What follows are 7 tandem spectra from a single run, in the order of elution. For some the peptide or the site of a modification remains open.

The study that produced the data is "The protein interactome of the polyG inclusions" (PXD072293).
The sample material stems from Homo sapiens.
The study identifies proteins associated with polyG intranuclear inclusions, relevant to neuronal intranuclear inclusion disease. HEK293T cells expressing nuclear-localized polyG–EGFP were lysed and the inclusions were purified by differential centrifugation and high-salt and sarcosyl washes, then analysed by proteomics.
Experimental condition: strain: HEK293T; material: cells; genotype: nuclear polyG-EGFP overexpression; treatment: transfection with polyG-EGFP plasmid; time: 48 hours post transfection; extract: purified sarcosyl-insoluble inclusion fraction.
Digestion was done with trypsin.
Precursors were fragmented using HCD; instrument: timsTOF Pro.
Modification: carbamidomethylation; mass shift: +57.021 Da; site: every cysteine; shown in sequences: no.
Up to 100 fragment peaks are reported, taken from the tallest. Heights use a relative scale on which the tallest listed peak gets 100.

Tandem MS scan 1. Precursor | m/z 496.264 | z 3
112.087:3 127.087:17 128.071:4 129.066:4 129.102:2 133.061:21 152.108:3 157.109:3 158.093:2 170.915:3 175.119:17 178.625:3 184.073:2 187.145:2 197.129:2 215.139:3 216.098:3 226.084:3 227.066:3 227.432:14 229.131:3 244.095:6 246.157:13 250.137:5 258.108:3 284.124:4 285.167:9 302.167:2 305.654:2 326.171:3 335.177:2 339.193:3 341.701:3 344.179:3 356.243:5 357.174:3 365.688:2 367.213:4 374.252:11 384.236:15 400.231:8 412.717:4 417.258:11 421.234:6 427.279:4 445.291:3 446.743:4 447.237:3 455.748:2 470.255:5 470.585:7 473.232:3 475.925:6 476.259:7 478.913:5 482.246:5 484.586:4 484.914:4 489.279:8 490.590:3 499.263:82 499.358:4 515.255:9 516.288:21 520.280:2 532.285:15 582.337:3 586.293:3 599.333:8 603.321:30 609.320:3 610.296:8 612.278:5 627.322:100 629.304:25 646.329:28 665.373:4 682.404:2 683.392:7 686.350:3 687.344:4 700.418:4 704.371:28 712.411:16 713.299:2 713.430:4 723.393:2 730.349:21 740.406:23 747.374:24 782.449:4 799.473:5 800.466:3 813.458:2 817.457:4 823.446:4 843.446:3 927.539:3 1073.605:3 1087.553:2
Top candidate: RQVDQLTNDK(+43.01)AR, probability 90%
Mods: carbamylation on K10 | Calculated mass: 1485.7648 Da
Peak labels: 112.087 [imm R-NH3] | 157.109 [y(1)-H2O] | 158.093 [y(1)-NH3] | 175.119 [y(1)] | 187.145 [int LT-CO] | 197.129 [int LT-H2O] | 215.139 [int LT] | 216.098 [int TN] | 229.131 [y(2)-NH3] | 244.095 [int DQ] | 246.157 [y(2)] | 250.137 [b(4) 2+] | 285.167 [b(2)] | 305.654 [b(5)-NH3 2+] | 356.243 [a(3)] | 367.213 [b(3)-NH3] | 384.236 [b(3)] | 400.231 [y(3)-NH3] | 412.717 [b(7)-NH3 2+] | 417.258 [y(3)] | 421.234 [b(7) 2+] | 490.590 [prec-NH3 3+] | 499.263 [b(4)] | 515.255 [y(4)-NH3] | 532.285 [y(4)] | 610.296 [b(5)-NH3] | 627.322 [b(5)] | 629.304 [y(5)-NH3] | 646.329 [y(5)] | 712.411 [a(6)] | 730.349 [y(6)-NH3] | 740.406 [b(6)] | 747.374 [y(6)] | 823.446 [b(7)-H2O]

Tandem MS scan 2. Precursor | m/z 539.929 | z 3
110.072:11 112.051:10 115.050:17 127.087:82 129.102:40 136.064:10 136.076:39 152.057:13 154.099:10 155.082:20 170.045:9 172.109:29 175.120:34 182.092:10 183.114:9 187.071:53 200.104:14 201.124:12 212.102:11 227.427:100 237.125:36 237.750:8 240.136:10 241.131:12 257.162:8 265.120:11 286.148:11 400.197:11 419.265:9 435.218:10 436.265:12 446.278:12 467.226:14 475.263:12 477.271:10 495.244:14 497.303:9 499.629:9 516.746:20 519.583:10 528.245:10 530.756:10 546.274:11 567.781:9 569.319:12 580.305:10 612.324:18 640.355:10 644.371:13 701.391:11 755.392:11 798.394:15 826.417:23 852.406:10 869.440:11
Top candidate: QAGEVTYADAHK(+43.01)ER, probability 90%
Mods: carbamylation on K12 | Calculated mass: 1616.7543 Da
Peak labels: 110.072 [imm H] | 136.076 [imm Y] | 172.109 [a(2)] | 175.120 [y(1)] | 182.092 [b(2)-H2O] | 200.104 [b(2)] | 286.148 [y(2)-H2O] | 435.218 [y(7) 2+] | 467.226 [b(5)-H2O] | 475.263 [y(3)] | 516.746 [y(8) 2+] | 612.324 [y(4)] | 798.394 [y(6)] | 852.406 [y(7)-NH3]

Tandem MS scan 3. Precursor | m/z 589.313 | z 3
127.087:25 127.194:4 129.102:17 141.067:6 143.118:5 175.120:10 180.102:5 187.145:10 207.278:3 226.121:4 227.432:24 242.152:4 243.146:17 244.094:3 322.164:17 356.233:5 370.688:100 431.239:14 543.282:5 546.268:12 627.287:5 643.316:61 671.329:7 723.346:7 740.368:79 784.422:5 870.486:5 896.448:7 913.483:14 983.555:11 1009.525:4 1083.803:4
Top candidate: AK(+43.01)IQDKEGIPPDQQR, probability 85%; else (+43.01)-AKIQDKEGIPPDQQR, probability 5%
Positional isomers that this scan does not fully resolve.
Mods: carbamylation on K2 | Calculated mass: 1764.9119 Da
Peak labels (best match): 175.120 [y(1)] | 226.121 [b(2)-NH3] | 242.152 [int IQ] | 243.146 [b(2)] | 244.094 [int QD] | 322.164 [y(5) 2+] | 356.233 [b(3)] | 370.688 [y(6) 2+] | 431.239 [y(3)] | 546.268 [y(4)] | 643.316 [y(5)] | 723.346 [y(6)-NH3] | 740.368 [y(6)] | 896.448 [b(8)-NH3] | 913.483 [b(8)] | 1009.525 [b(9)-NH3]

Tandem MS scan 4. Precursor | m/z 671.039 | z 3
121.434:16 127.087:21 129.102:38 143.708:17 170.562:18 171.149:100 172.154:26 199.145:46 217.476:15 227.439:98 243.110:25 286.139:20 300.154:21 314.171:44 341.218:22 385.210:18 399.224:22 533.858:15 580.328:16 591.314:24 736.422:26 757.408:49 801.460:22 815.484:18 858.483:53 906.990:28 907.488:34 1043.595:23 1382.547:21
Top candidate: VVDALGNAIDGKGPIGSK(+43.01)TR, probability 35%; else anything else, probability 65%
Peak labels: 171.149 [a(2)] | 172.154 [a(2) isotope] | 199.145 [b(2)] | 243.110 [int GNA] | 286.139 [int VDA] | 300.154 [int DAL] | 314.171 [b(3)] | 385.210 [b(4)] | 399.224 [int VDAL] | 591.314 [y(5)] | 757.408 [y(15) 2+] | 801.460 [y(7)] | 858.483 [y(8)] | 906.990 [y(18) 2+] | 907.488 [y(18) 2+ isotope] | 1043.595 [y(10)]

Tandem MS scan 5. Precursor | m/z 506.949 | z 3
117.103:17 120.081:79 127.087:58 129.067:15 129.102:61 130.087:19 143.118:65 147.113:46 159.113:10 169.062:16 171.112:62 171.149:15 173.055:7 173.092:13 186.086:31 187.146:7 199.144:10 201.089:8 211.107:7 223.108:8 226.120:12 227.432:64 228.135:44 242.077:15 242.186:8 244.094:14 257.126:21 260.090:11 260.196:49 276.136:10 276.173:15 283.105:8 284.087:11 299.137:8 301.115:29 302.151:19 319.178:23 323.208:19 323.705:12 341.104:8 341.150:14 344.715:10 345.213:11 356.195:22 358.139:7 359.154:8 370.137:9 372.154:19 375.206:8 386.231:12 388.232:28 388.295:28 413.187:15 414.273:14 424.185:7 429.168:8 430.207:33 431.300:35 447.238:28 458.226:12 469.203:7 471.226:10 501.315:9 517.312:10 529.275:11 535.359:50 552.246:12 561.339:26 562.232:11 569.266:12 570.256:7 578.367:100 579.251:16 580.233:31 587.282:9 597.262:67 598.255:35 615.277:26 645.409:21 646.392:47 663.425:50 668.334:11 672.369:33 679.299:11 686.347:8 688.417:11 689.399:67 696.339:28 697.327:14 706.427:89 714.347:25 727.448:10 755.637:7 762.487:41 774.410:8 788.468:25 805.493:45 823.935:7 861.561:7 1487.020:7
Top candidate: VAGQDGSVVQFK(+43.01)IK, probability 90%
Mods: carbamylation on K12 | Calculated mass: 1517.8202 Da
Peak labels: 120.081 [imm F] | 129.067 [int AG] | 129.102 [y(1)-H2O] | 130.087 [y(1)-NH3] | 143.118 [a(2)] | 147.113 [y(1)] | 171.112 [b(2)] | 171.149 [int VV-CO] | 173.055 [int DG] | 186.086 [int GQ] | 199.144 [int VV] | 228.135 [b(3)] | 242.077 [int DGS-H2O] | 242.186 [y(2)-H2O] | 244.094 [int QD] | 257.126 [int AGQ] | 260.090 [int DGS] | 260.196 [y(2)] | 276.136 [int QF] | 301.115 [int GQD] | 319.178 [int FK(+43.01)] | 356.195 [b(4)] | 358.139 [int GQDG] | 372.154 [int AGQD] | 375.206 [int VQF] | 414.273 [y(3)-NH3] | 431.300 [y(3)] | 447.238 [int QFK(+43.01)] | 471.226 [b(5)] | 561.339 [y(4)-NH3] | 578.367 [y(4)] | 587.282 [a(7)] | 597.262 [b(7)-H2O] | 598.255 [b(7)-NH3] | 615.277 [b(7)] | 686.347 [a(8)] | 689.399 [y(5)-NH3] | 696.339 [b(8)-H2O] | 697.327 [b(8)-NH3] | 706.427 [y(5)] | 714.347 [b(8)] | 788.468 [y(6)-NH3] | 805.493 [y(6)]

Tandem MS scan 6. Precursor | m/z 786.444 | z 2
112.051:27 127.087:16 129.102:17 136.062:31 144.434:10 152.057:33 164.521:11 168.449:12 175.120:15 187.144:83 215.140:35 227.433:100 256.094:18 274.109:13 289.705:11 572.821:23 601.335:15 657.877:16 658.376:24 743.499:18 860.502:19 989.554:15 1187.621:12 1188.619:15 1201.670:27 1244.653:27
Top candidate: TILGPTENIK(+43.01)SISR, probability 35%; else anything else, probability 65%
Peak labels: 175.120 [y(1)] | 187.144 [a(2)] | 215.140 [b(2)] | 860.502 [y(7)] | 989.554 [y(8)] | 1187.621 [y(10)] | 1188.619 [y(10) isotope] | 1244.653 [y(11)]

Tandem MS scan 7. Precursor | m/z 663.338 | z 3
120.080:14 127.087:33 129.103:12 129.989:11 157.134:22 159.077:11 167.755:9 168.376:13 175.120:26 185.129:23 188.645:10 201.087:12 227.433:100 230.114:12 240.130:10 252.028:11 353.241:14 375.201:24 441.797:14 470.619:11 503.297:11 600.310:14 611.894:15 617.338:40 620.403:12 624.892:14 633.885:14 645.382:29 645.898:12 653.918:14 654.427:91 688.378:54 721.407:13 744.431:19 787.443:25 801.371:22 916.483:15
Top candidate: LAETQEEISAEVAAK(+43.01)AER, probability 40%; else anything else, probability 60%
Peak labels: 157.134 [a(2)] | 175.120 [y(1)] | 185.129 [b(2)] | 375.201 [y(3)] | 600.310 [y(5)-NH3] | 617.338 [y(5)] | 688.378 [y(6)] | 787.443 [y(7)] | 801.371 [b(7)] | 916.483 [y(8)]